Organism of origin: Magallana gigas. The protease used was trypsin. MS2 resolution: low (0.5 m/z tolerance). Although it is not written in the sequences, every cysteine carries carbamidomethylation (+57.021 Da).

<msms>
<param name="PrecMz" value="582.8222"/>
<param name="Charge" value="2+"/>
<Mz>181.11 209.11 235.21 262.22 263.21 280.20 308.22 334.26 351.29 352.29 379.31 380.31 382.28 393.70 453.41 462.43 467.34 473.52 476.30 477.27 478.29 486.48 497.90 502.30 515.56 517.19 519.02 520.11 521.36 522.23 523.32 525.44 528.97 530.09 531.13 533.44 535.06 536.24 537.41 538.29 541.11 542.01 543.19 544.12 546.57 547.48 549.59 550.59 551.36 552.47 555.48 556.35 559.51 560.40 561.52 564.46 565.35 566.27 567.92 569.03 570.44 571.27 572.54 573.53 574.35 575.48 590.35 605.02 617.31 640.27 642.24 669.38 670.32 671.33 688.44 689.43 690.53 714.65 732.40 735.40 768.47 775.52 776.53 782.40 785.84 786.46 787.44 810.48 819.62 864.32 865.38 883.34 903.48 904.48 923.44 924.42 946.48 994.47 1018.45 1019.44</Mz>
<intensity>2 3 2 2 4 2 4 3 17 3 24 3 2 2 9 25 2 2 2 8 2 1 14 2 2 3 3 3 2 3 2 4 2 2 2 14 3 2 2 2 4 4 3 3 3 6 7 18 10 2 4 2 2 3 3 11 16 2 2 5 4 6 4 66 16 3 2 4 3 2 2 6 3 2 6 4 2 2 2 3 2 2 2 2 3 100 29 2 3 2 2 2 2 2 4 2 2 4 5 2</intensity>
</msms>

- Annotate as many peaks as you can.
  262.22 -> y2 | 477.27 -> y4 | 590.35 -> y5 | 786.46 -> y7 | 923.44 -> y8 | 462.43 -> y8^2+ | 994.47 -> y9 | 497.90 -> y9^2+ | 533.44 -> y10^2+ | 379.31 -> b4 | 688.44 -> b7 | 775.52 -> b8 | 903.48 -> b9 | 768.47 -> y7-18 | 453.41 -> y8-18^2+ | 351.29 -> a4 | 573.53 -> p-18^2+ | 380.31 -> b4 13C | 478.29 -> y4 13C | 787.44 -> y7 13C | 924.42 -> y8 13C

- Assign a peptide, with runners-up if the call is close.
    VAAHPVLSQDK (0.99)

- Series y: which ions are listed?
  y2, y4, y5, y7, y8, y9 and y10.

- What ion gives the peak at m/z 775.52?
  You are looking at b8 at m/z 775.52, which corresponds to the first 8 residues (VAAHPVLS), charge 1+.

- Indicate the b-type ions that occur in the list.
  b4, b7, b8 and b9.

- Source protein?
  Sorting nexin-4 (CGI_10013637, K1QVP1), residues 146 to 156; it is shared, with other genes numbering 1.